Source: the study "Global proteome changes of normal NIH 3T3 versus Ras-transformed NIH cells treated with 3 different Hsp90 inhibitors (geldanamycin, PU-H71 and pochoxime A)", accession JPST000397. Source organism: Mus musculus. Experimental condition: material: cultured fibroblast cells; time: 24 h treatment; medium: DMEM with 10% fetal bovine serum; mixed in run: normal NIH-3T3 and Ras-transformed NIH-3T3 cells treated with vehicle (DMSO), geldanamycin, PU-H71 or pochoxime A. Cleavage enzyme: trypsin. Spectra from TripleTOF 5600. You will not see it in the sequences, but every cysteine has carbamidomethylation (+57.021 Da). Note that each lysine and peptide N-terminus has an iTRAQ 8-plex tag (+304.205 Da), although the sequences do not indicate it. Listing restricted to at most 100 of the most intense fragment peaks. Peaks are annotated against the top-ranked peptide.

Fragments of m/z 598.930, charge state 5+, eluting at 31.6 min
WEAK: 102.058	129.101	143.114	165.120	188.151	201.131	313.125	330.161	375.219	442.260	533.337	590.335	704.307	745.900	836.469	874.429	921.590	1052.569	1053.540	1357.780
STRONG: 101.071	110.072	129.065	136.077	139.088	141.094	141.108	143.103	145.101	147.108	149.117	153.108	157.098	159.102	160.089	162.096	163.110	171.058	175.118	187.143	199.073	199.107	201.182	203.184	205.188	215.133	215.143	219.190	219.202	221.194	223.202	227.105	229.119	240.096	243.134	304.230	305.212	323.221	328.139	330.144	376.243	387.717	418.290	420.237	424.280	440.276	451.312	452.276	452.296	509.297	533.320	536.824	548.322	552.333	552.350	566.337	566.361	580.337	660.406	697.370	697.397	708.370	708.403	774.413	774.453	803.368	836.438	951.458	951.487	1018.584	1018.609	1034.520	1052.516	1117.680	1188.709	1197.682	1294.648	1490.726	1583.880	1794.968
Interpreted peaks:
y1 +K	451.312
y2 +D	566.337
y3 +M	697.397
y6 +KDL	1357.780
y8 +PE	1583.880
b1 +F	452.276
b2 +G	509.297
b3 +A	580.337
b4 +Q	708.403
b5 +Q	836.469
b6 +D	951.487
b7 +T	1052.516
b9 +IE	1294.648
y2-H2O	548.322
b7-H2O	1034.520
a1	424.280
a3	552.350
int DTI	330.161
immonium Q	101.071
intact tag	305.212
Plausible peptides: {"FGAQQDTIEIPEKDLMDK": 0.99}
Modified residues: only the fixed ones | Molecular formula: C111[13C]21H216N31[15N]3O41S | Intensity explained: 28% | Backbone bonds with an ion: 13 of 17 | From protein: DNA replication licensing factor MCM2 (Mcm2, P97310) | Organism: Mus musculus | Order taken from the database: I8-E9, P11-E12, K13-L15